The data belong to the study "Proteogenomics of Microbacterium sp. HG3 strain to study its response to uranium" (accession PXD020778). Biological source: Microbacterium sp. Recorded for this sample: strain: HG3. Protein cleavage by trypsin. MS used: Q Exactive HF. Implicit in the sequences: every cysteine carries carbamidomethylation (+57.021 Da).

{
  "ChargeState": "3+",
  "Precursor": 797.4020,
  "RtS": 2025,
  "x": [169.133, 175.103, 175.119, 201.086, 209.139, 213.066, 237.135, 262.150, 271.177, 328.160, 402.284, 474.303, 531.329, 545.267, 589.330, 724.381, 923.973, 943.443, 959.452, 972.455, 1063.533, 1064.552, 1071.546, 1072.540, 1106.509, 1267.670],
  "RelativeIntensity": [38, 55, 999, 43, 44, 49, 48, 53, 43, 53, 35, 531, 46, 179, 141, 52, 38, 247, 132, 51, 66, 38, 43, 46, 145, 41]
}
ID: EATSRPATEYPVVERDDSVIR (highly likely)
PTMs: none | Formula: C101H164N30O37 | Monoisotopic mass: 2389.1874 Da | Precursor mass error: -1.3 ppm | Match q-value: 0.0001 | Observed mass: 2389.184 Da
Fragment matches:
mz,ion
175.119,y1
474.303,y4
589.330,y5
724.381,y12(2+)
201.086,b2
545.267,b5
943.443,b9
1106.509,b10
271.177,y2-NH3
1071.546,y9-NH3
1267.670,y11-NH3
1072.540,y9-NH3 M+1